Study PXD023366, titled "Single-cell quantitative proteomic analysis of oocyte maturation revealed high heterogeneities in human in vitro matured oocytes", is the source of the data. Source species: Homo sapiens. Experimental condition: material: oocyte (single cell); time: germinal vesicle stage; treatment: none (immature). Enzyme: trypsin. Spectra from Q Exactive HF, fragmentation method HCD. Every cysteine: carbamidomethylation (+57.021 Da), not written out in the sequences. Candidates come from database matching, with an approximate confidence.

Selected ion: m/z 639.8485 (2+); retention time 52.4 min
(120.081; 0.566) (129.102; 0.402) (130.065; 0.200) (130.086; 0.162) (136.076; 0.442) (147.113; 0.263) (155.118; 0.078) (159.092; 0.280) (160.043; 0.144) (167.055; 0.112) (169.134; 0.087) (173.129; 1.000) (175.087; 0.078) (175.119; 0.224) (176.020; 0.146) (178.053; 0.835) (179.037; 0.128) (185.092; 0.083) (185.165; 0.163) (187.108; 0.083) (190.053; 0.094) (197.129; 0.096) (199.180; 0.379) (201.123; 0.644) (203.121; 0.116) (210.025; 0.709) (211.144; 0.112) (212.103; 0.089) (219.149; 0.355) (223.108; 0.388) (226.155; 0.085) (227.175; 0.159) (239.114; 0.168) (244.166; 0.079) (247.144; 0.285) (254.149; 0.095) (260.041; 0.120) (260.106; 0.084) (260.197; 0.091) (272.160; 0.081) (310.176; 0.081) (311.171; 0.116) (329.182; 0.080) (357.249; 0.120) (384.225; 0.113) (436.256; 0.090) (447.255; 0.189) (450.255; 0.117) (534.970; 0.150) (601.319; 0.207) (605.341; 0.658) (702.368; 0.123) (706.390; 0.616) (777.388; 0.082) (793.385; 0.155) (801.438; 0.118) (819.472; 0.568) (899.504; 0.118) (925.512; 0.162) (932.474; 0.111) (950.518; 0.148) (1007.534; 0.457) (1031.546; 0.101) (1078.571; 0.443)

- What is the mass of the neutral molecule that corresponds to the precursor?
  M = (m/z − 1.00728) × 2 = 1277.682 Da.

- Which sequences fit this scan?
  SLAGMLTPYVAR, secure

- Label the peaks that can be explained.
  175.12 y1, 605.34 y5, 706.39 y6, 819.47 y7, 950.52 y8, 1007.53 y9, 1078.57 y10, 201.12 b2, 272.16 b3, 329.18 b4, 254.15 b3-H2O, 311.17 b4-H2O, 173.13 a2, 244.17 a3, 260.11 internal-AGM, 136.08 Y immonium

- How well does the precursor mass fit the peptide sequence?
  With a calculated m/z of 639.8474, the error comes to +1.8 ppm.

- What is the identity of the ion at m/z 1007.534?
  You are looking at y9 at m/z 1007.534, which corresponds to the last 9 residues (GMLTPYVAR), charge 1+.